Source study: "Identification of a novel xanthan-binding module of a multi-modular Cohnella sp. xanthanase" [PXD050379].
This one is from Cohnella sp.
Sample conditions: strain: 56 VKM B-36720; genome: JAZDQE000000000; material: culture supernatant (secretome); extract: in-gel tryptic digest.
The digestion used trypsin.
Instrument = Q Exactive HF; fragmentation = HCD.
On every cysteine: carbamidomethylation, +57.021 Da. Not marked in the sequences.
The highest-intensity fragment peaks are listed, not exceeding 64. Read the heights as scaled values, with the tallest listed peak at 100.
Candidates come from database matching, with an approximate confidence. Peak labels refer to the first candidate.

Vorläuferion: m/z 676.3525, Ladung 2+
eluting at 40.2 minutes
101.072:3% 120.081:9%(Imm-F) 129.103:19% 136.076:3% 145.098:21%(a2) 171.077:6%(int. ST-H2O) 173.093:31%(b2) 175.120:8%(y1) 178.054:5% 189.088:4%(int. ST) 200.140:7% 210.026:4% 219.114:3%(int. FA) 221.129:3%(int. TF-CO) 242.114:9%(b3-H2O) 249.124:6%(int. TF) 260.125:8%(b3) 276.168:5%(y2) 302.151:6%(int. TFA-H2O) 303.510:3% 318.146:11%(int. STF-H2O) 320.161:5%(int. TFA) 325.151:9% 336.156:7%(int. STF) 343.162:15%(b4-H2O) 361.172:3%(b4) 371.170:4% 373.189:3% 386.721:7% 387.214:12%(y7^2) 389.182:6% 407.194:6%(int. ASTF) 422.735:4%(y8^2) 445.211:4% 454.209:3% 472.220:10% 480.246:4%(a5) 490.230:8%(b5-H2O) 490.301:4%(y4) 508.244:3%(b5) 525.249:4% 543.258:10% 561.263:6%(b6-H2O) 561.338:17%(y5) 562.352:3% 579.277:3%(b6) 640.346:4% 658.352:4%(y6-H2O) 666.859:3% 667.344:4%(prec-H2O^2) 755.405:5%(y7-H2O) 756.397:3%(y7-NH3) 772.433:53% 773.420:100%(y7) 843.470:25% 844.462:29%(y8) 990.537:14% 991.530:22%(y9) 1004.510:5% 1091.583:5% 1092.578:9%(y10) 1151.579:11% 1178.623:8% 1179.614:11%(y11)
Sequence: TASTFAPN(deam)ATITR
Estimated probability: 0.95
Competing matches: n/a
PTMs: deamidation on N8; Elemental formula: C58H94N16O21; Error: +9.2 ppm; Matched intensity: 64%; Bond coverage: 9 of 12; Order not fixed by the main ion series: T1-A2, P7-N8, T10-I11